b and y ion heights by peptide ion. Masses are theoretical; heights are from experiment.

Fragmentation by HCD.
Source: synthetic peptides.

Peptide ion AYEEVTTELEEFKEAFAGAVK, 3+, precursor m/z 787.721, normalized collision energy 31
834.928 [100%] = y15^2
1067.588 [34%] = y10
885.451 [31%] = y16^2
792.425 [31%] = y8
147.113 [25%] = y1
719.882 [24%] = y13^2
784.404 [23%] = y14^2
920.520 [21%] = y9
1196.631 [21%] = y11
374.240 [19%] = y4
246.181 [18%] = y2
1325.674 [17%] = y12
663.382 [16%] = y7
592.345 [15%] = y6
1438.758 [15%] = y13
445.277 [14%] = y5
235.108 [11%] = b2
598.819 [9%] = y11^2
317.218 [8%] = y3
1668.848 [6%] = y15
364.150 [6%] = b3
693.309 [5%] = b6
460.764 [4%] = y9^2
534.298 [3%] = y10^2

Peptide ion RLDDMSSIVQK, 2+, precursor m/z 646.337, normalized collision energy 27
1017.503 [100%] = b9
918.435 [82%] = b8
147.113 [64%] = y1
1145.562 [54%] = b10
805.351 [36%] = b7
275.171 [35%] = y2
500.246 [32%] = b4
374.240 [25%] = y3
792.428 [20%] = y7
385.219 [14%] = b3
907.455 [13%] = y8

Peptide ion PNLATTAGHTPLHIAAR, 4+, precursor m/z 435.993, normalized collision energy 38
777.473 [100%] = y7
212.103 [61%] = b2
430.277 [61%] = y4
317.193 [52%] = y3
175.119 [42%] = y1
284.172 [31%] = y5^2
567.336 [31%] = y5
878.521 [29%] = y8
325.187 [26%] = b3
246.156 [12%] = y2
680.420 [11%] = y6
389.240 [10%] = y7^2
396.224 [8%] = b4
449.249 [8%] = y13^3
439.764 [6%] = y8^2
1072.601 [5%] = y10
497.272 [5%] = b5
339.198 [4%] = y9^3
536.804 [4%] = y10^2
572.323 [4%] = y11^2
673.370 [4%] = y13^2
1143.638 [3%] = y11

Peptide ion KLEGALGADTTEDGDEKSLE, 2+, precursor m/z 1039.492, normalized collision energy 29
909.424 [100%] = b18^2
612.372 [93%] = b6
965.966 [78%] = b19^2
499.287 [59%] = b5
855.457 [58%] = b9
605.314 [56%] = y5
777.362 [53%] = y7
476.271 [47%] = y4
1301.622 [41%] = b13
740.430 [37%] = b8
371.229 [33%] = b3
892.389 [26%] = y8
1186.595 [24%] = b12
1473.670 [21%] = b15
1223.527 [21%] = y11
865.908 [21%] = b17^2
956.505 [21%] = b10
975.445 [20%] = y19^2
242.186 [20%] = b2
669.393 [19%] = b7
1466.613 [18%] = y14
1122.480 [14%] = y10
1057.552 [14%] = b11
1338.554 [10%] = y12
428.250 [8%] = b4
148.060 [8%] = y1
737.339 [7%] = b15^2
1602.713 [6%] = b16
261.145 [6%] = y2
348.177 [6%] = y3
612.267 [5%] = y11^2

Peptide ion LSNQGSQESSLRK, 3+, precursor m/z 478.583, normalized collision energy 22
660.829 [100%] = y12^2
617.313 [89%] = y11^2
496.262 [27%] = y9^2
201.123 [18%] = b2
560.291 [16%] = y10^2
443.225 [4%] = b4
467.751 [3%] = y8^2
590.362 [3%] = y5
295.685 [2%] = y5^2
424.235 [1%] = y7^2
503.330 [1%] = y4
991.517 [1%] = y9
315.166 [1%] = b3
416.298 [1%] = y3
360.206 [1%] = y6^2

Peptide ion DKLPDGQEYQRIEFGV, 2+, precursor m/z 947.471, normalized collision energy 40
244.129 [100%] = b2
357.213 [96%] = b3
1325.648 [60%] = y11
1011.526 [34%] = y8
322.176 [33%] = y3
1537.728 [20%] = y13
1140.568 [18%] = y9
720.404 [17%] = y6
848.462 [17%] = y7
175.108 [11%] = y2
1440.675 [10%] = y12
1268.627 [6%] = y10
118.086 [4%] = y1

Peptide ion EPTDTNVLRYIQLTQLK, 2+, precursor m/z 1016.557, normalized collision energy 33
260.197 [100%] = y2
489.303 [89%] = y4
795.472 [82%] = y13^2
952.036 [72%] = y16^2
147.113 [55%] = y1
1302.669 [52%] = b11
730.446 [41%] = y6
602.387 [41%] = y5
388.255 [36%] = y3
1430.727 [29%] = b12
1543.812 [23%] = b13
822.933 [19%] = b14^2
943.505 [12%] = b16^2
651.838 [11%] = b11^2
903.510 [11%] = y15^2
715.867 [10%] = b12^2
1026.521 [10%] = b9
1644.859 [10%] = b14
658.268 [10%] = b6
886.963 [9%] = b15^2
772.409 [9%] = b13^2
1006.593 [8%] = y8
1162.694 [7%] = y9

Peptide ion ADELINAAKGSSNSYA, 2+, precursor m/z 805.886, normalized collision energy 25
429.198 [100%] = b4
1069.491 [90%] = y11
316.114 [71%] = b3
884.411 [41%] = y9
253.118 [36%] = y2
1182.575 [35%] = y12
542.282 [35%] = b5
679.831 [31%] = b14^2
955.448 [26%] = y10
813.374 [25%] = y8
727.362 [23%] = b7
187.071 [19%] = b2
1358.655 [17%] = b14
685.279 [16%] = y7
798.399 [14%] = b8
1271.623 [9%] = b13
340.150 [9%] = y3
656.325 [9%] = b6
761.363 [8%] = b15^2
1295.659 [6%] = y13
1157.580 [5%] = b12
636.315 [5%] = b13^2
926.494 [4%] = b9
983.516 [3%] = b10
541.225 [3%] = y5
454.193 [2%] = y4

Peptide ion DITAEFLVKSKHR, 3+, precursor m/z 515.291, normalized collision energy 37
655.400 [100%] = y5
658.378 [86%] = y11^2
754.468 [83%] = y6
527.305 [71%] = y4
175.119 [50%] = y1
507.814 [48%] = y8^2
867.552 [45%] = y7
607.854 [38%] = y10^2
229.118 [37%] = b2
572.335 [32%] = y9^2
1014.621 [24%] = y8
312.178 [20%] = y2
434.280 [19%] = y7^2
377.738 [17%] = y6^2
440.273 [14%] = y3
1143.663 [13%] = y9
328.204 [11%] = y5^2
509.284 [6%] = b9^2
330.166 [6%] = b3
401.203 [2%] = b4

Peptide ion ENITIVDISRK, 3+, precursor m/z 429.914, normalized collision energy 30
618.357 [100%] = y5
717.425 [91%] = y6
466.282 [37%] = y8^2
359.216 [34%] = y6^2
503.330 [31%] = y4
415.758 [30%] = y7^2
390.246 [27%] = y3
252.169 [18%] = y4^2
830.509 [13%] = y7
244.093 [12%] = b2
931.557 [9%] = y8
309.682 [8%] = y5^2
522.824 [7%] = y9^2
147.113 [7%] = y1
458.225 [2%] = b4
571.309 [2%] = b5
571.314 [2%] = b10^2
357.177 [2%] = b3

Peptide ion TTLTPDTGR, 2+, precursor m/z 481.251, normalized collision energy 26
545.268 [100%] = y5
759.400 [50%] = y7
646.315 [45%] = y6
203.103 [37%] = b2
273.138 [17%] = y5^2
417.234 [16%] = b4
333.188 [13%] = y3
316.187 [8%] = b3
448.215 [4%] = y4
323.661 [4%] = y6^2
380.203 [2%] = y7^2
430.727 [2%] = y8^2